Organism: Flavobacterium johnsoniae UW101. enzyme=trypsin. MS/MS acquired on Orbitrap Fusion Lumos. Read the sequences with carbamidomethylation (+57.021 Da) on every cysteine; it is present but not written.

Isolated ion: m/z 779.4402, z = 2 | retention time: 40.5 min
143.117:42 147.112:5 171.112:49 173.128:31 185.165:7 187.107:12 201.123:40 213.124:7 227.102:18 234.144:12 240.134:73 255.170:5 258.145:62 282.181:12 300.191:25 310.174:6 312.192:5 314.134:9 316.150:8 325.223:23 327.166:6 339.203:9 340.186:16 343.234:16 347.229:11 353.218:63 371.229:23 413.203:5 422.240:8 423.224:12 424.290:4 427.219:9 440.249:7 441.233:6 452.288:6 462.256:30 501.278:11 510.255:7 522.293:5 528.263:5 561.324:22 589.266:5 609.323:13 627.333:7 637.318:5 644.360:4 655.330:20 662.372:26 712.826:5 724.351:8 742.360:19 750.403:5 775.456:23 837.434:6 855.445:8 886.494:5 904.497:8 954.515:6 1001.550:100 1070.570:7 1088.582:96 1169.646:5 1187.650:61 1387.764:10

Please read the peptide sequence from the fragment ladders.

Precursor m/z 779.4402 at 2+ works out to 1556.866 Da neutral mass.

y series (read from the C-terminus; start 19.018, water plus a proton):
y1 147.112: +128.094 = K
y2 234.144: +87.032 = S
y3 347.229: +113.085 = L/I
y4 462.256: +115.027 = D
y5 561.324: +99.068 = V
y6 662.372: +101.048 = T
y7 775.456: +113.084 = L/I
y8 904.497: +129.041 = E
y9 1001.550: +97.053 = P
y10 1088.582: +87.032 = S
y11 1187.650: +99.068 = V
y13 1387.764: +200.114 = a gap that may be L/I + S, or T + V (this step gives no order)
Interval from the last y ion to the full peptide (MH+): 170.11 = a gap that may be A + V, or G + L/I (this step gives no order)

b fragments, read from the N-terminus, starting with one proton (1.007):
b2 171.112: +170.105 = a gap that may be A + V, or G + L/I (this step gives no order)
b3 258.145: +87.033 = S
b4 371.229: +113.084 = L/I

That gives <gap 170.105>SLVSPELTVDLSK; these steps do not settle the rest. Read L as L or I.

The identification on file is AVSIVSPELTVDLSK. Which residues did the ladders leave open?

The gap of 170.105 is AV, calculated 170.106.
Whole peptide: calculated 1556.866 Da, measured 1556.866.

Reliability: almost certain
Peak identities: 143.12 -> a2, 147.11 -> y1, 171.11 -> b2, 173.13 -> int(SI-CO), 187.11 -> int(VS), 201.12 -> int(SI), 227.10 -> int(PE), 234.14 -> y2, 240.13 -> b3-H2O, 258.15 -> b3, 282.18 -> int(VSI-H2O), 300.19 -> int(VSI), 314.13 -> int(SPE), 316.15 -> int(TVD), 340.19 -> int(PEL), 343.23 -> a4, 347.23 -> y3, 353.22 -> b4-H2O, 371.23 -> b4, 413.20 -> int(VSPE), 427.22 -> int(SPEL), 441.23 -> int(PELT), 452.29 -> b5-H2O, 462.26 -> y4, 501.28 -> y9²⁺, 561.32 -> y5, 644.36 -> y6-H2O, 655.33 -> int(PELTVD), 662.37 -> y6, 775.46 -> y7, 886.49 -> y8-H2O, 904.50 -> y8, 1001.55 -> y9, 1070.57 -> y10-H2O, 1088.58 -> y10, 1169.65 -> y11-H2O, 1187.65 -> y11, 1387.76 -> y13